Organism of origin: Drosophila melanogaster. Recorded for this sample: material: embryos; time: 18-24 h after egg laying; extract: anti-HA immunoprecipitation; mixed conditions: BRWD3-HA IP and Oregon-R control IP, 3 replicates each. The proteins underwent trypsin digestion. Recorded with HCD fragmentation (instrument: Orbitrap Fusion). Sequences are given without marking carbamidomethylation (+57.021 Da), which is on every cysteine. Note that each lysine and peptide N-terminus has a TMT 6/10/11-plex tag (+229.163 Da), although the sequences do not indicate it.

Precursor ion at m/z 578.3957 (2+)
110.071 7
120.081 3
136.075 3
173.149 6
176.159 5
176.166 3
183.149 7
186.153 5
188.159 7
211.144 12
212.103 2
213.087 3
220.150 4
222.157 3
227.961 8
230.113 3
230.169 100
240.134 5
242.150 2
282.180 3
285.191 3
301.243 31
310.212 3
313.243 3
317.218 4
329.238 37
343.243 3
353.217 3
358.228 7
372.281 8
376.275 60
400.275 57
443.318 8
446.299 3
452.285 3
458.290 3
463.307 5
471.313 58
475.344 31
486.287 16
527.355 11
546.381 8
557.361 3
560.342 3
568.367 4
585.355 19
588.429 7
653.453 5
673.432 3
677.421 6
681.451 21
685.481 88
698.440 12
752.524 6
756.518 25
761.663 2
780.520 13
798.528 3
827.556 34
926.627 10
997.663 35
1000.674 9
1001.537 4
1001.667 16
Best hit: VAAPLVK
Certainty: confident
PTMs: only the fixed ones
Molecular formula: C49[13C]8H100N10[15N]2O12
Monoisotopic mass: 1154.7793 Da
Error: -2.1 ppm
Share of listed intensity explained: 71%
Cleavages seen: 6 of 6
Protein match: Ccp84Ae (Ccp84Ae, O97062)
Protein positions: 124-130
Observed mass: 1154.777 Da
Fragment matches:
y1	376.275
y2	475.344
y3	588.429
y4	685.481
y4++	343.243
y5	756.518
y6	827.556
b1	329.238
b2	400.275
b3	471.313
b4	568.367
b5	681.451
b6	780.520
a1	301.243
a2	372.281
a3	443.318
a5	653.453
a6	752.524
internal PL-CO	183.149
internal PL	211.144
internal AAP	240.134
internal APL	282.180
internal PLV	310.212
internal AAPL	353.217
intact tag	230.169